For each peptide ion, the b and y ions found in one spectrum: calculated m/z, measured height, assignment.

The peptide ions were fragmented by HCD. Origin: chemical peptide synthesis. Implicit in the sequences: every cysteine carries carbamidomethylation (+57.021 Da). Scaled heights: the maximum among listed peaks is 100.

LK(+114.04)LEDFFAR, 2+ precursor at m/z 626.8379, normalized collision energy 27
175.119 5 y1
246.156 5 y2
356.229 23 b2
393.224 4 y3
469.313 9 b3
540.293 8 y4
570.296 29 y8^2
655.320 11 y5
713.383 3 b5
784.362 30 y6
860.451 2 b6
897.446 100 y7
1007.520 2 b7
1139.584 6 y8

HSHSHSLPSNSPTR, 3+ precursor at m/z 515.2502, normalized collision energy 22
293.628 13 b5^2
337.144 27 b6^2
379.693 93 y7^2
393.686 73 b7^2
660.326 7 y12^2
661.326 7 y6
703.842 13 y13^2
758.379 100 y7
786.364 20 b7

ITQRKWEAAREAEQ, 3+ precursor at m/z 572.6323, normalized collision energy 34
147.076 35 y1
215.139 8 b2
407.240 10 b6^2
471.761 6 b7^2
499.299 2 b4
507.280 2 b8^2
620.849 2 b10^2
627.394 11 b5
632.300 3 y5
685.370 6 b11^2
687.350 7 y11^2
703.337 10 y6
720.889 10 b12^2
751.379 36 y12^2
774.374 26 y7
785.410 52 b13^2
801.903 100 y13^2
813.473 2 b6
903.417 14 y8
942.516 1 b7
1089.496 4 y9
1217.591 2 y10

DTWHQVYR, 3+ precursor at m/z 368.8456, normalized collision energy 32
175.119 63 y1
217.082 9 b2
338.182 51 y2
351.688 80 y5^2
437.251 41 y3
444.727 10 y6^2
495.251 1 y7^2
540.220 1 b4
565.309 100 y4
702.368 40 y5

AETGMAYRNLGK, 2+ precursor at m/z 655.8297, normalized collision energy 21
147.113 9 y1
201.087 13 b2
204.134 23 y2
302.135 4 b3
317.218 3 y3
490.197 4 b5
505.266 8 y9^2
555.790 100 y10^2
561.234 5 b6
587.362 5 y5
620.311 10 y11^2
750.426 17 y6
821.463 21 y7
952.503 3 y8
994.441 4 b9
1009.525 10 y9
1107.525 25 b10
1110.572 16 y10
1164.547 14 b11

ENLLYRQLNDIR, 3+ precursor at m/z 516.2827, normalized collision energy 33
175.119 9 y1
244.093 13 b2
288.203 100 y2
357.177 3 b3
403.230 3 y3
457.762 11 y7^2
517.273 9 y4
539.294 57 y8^2
595.836 35 y9^2
630.357 3 y5
652.378 17 y10^2
709.399 4 y11^2
758.416 2 y6

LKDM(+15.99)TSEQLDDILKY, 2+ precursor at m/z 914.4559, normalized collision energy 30
182.081 26 y1
242.186 53 b2
310.176 100 y2
357.213 19 b3
423.260 28 y3
440.245 11 y7^2
475.218 5 b8^2
504.249 23 b4
531.760 7 b9^2
536.344 17 y4
589.274 10 b10^2
605.296 14 b5
646.787 29 b11^2
651.371 22 y5
692.328 10 b6
703.329 7 b12^2
766.398 10 y6
821.371 8 b7
823.919 7 b14^2
879.482 11 y7
949.430 12 b8
1007.541 10 y8
1062.514 8 b9
1136.583 11 y9
1177.541 17 b10
1223.615 22 y10
1292.568 28 b11
1324.663 33 y11
1405.651 25 b12
1471.698 27 y12
1518.736 22 b13

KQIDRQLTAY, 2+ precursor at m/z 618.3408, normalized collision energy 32
182.081 47 y1
253.118 28 y2
257.161 11 b2
321.190 1 b5^2
354.166 5 y3
370.245 7 b3
385.219 13 b6^2
441.761 19 b7^2
467.250 2 y4
485.272 8 b4
492.285 41 b8^2
527.804 39 b9^2
641.373 8 b5
751.410 23 y6
769.432 10 b6
866.437 33 y7
882.516 19 b7
979.521 100 y8
983.563 11 b8
1054.600 11 b9
1107.579 72 y9

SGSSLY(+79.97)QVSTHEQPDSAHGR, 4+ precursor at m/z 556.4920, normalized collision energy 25
145.061 43 b2
185.103 4 y3^2
220.622 3 y4^2
232.093 25 b3
232.140 3 y2
264.138 23 y5^2
319.125 3 b4
369.199 16 y3
370.178 25 y7^2
378.508 4 y10^3
432.209 5 b5
441.201 26 y12^3
474.224 10 y13^3
498.728 61 y9^2
516.910 13 y14^3
527.268 16 y5
567.258 13 y10^2
597.920 79 y15^3
617.782 16 y11^2
635.614 100 y16^3
661.298 85 y12^2
664.625 96 y17^3
693.636 26 y18^3
710.832 46 y13^2
712.643 3 y19^3
739.348 34 y7
742.806 5 b13^2
774.861 20 y14^2
803.297 4 b7
896.376 48 y15^2
952.918 8 y16^2